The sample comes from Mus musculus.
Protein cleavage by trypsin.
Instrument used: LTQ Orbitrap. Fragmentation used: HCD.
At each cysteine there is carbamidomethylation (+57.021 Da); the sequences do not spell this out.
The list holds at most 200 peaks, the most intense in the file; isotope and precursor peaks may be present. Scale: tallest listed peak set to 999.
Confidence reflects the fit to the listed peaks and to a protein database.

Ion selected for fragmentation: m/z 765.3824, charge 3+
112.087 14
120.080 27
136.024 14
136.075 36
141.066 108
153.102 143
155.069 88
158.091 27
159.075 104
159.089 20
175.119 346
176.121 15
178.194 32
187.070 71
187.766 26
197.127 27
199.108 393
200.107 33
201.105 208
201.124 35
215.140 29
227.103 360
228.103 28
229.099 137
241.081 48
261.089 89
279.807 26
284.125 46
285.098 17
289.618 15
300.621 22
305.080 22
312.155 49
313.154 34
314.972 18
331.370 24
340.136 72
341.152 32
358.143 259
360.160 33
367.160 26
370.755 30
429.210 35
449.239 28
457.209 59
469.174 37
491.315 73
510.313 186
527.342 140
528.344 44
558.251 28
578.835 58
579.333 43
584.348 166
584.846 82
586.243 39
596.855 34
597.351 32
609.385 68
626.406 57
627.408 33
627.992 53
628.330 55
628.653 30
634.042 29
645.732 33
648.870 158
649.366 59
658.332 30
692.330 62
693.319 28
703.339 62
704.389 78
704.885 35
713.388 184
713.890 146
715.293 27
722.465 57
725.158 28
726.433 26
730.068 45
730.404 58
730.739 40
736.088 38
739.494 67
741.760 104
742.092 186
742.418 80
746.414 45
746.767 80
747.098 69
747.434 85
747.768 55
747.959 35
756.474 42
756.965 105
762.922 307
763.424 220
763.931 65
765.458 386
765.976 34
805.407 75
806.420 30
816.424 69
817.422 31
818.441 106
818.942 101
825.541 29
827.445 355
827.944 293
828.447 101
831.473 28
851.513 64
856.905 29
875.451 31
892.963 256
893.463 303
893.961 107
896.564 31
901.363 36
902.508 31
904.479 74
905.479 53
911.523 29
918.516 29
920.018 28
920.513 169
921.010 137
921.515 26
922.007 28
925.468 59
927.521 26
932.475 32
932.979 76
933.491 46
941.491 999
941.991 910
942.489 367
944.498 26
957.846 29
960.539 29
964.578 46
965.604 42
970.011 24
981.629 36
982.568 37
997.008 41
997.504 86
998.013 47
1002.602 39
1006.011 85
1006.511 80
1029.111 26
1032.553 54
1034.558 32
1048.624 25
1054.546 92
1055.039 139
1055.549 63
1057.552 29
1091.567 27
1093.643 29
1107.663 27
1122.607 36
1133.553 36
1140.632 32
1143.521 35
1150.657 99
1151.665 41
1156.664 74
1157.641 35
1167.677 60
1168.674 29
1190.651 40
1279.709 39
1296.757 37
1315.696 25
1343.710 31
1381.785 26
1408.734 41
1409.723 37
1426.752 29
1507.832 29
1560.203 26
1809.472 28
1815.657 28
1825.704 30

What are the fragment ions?
175.119 is y1 +R, 527.342 is y4 +PVR, 626.406 is y5 +V, 739.494 is y6 +I, 981.629 is y8 +LE, 491.315 is y8²⁺, 1167.677 is y10 +GE, 584.348 is y10²⁺, 648.870 is y11²⁺ +E, 713.388 is y12²⁺ +E, 762.922 is y13²⁺ +V, 827.445 is y14²⁺ +E, 892.963 is y15²⁺ +M, 941.491 is y16²⁺ +P, 1006.011 is y17²⁺ +E, 1054.546 is y18²⁺ +P, 187.070 is b2 +GE, 284.125 is b3 +P, 158.091 is y1-NH3, 510.313 is y4-NH3, 609.385 is y5-NH3, 722.465 is y6-NH3, 851.513 is y7-NH3, 1093.643 is y9-NH3, 1150.657 is y10-NH3, 1279.709 is y11-NH3, 1408.734 is y12-NH3, 704.389 is y12-H2O²⁺, 818.441 is y14-H2O²⁺, 932.979 is y16-NH3²⁺, 997.008 is y17-H2O²⁺, 997.504 is y17-NH3²⁺, 159.075 is a2, 197.127 is internal-VP, 199.108 is internal-EP-CO, 201.105 is internal-PM-CO, 227.103 is internal-EP, 229.099 is internal-PM, 261.089 is internal-ME, 340.136 is internal-EPM-H2O, 358.143 is internal-EPM, 360.160 is internal-MEV, 457.209 is internal-PMEV, 715.293 is internal-PMEVEE, 112.087 is immonium R-NH3, 176.121 is y1 13C, 228.103 is internal-EP 13C, 528.344 is y4 13C, 584.846 is y10²⁺ 13C, 627.408 is y5 13C, 649.366 is y11²⁺ 13C, 704.885 is y12-H2O²⁺ 13C, 713.890 is y12²⁺ 13C, 763.424 is y13²⁺ 13C, 763.931 is y13²⁺ 13C2, 818.942 is y14-H2O²⁺ 13C, 827.944 is y14²⁺ 13C, 828.447 is y14²⁺ 13C2, 893.463 is y15²⁺ 13C, 893.961 is y15²⁺ 13C2, 941.991 is y16²⁺ 13C, 942.489 is y16²⁺ 13C2, 998.013 is y17-NH3²⁺ 13C, 1006.511 is y17²⁺ 13C, 1055.039 is y18²⁺ 13C, 1055.549 is y18²⁺ 13C2, 1151.665 is y10-NH3 13C, 1168.674 is y10 13C

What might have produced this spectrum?
GEPEPMEVEEGELEIVPVRR
Est. probability: 99%